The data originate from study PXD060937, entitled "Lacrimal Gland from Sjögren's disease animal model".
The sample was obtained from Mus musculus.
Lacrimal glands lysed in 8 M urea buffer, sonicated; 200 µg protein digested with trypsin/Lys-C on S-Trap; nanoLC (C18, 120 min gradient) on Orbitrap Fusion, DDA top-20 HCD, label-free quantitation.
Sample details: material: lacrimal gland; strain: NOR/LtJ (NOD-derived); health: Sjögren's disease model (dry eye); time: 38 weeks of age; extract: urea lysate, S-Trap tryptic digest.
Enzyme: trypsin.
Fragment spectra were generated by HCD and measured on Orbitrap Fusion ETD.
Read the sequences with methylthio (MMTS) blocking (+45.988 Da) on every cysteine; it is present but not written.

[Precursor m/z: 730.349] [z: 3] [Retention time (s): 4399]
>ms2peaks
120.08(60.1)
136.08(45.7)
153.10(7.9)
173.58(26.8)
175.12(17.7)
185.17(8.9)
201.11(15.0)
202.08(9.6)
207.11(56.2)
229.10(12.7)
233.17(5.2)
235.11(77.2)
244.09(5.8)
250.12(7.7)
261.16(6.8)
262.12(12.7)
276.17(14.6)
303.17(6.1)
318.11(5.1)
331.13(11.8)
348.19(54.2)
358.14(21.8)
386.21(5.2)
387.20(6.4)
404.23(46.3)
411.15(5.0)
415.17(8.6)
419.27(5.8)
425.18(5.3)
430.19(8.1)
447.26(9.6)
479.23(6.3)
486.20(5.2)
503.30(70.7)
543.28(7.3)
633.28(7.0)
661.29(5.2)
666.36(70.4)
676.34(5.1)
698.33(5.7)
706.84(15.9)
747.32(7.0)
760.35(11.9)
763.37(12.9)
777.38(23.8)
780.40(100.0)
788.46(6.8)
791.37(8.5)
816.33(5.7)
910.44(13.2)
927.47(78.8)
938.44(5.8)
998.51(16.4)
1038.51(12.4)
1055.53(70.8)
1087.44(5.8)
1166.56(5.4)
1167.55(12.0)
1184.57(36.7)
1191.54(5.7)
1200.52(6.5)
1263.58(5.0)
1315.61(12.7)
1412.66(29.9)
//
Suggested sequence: AYLVSNEPMEGAFNYVQTR [high, 99%]
Modified residues: none; Chemical formula: C97H145N25O31S; Theoretical neutral mass: 2188.0259 Da; Bonds covered: 15 of 18; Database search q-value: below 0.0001; Protein: Prolactin-inducible protein homolog (Pip, P02816); Species: Mus musculus; Observed mass: 2188.025 Da; Order taken from the database: A1-Y2, S5-E7
Peak labels:
120.08 imm. F
136.08 imm. Y
175.12 y1
201.11 int PM-CO
202.08 int SN
207.11 a2
229.10 int PM
235.11 b2
244.09 int NE
262.12 int FN
276.17 y2
318.11 int MEG
331.13 int SNE
348.19 b3
358.14 int EPM
386.21 y3-H2O
387.20 y3-NH3
404.23 y3
415.17 int PMEG
419.27 a4
425.18 int FNY
430.19 int VSNE
447.26 b4
486.20 int PMEGA
503.30 y4
666.36 y5
706.84 y12++
760.35 b7-NH3
763.37 y6-NH3
777.38 b7
780.40 y6
910.44 y7-NH3
927.47 y7
998.51 y8
1038.51 y9-NH3
1055.53 y9
1166.56 y10-H2O
1167.55 y10-NH3
1184.57 y10
1191.54 b11
1315.61 y11
1412.66 y12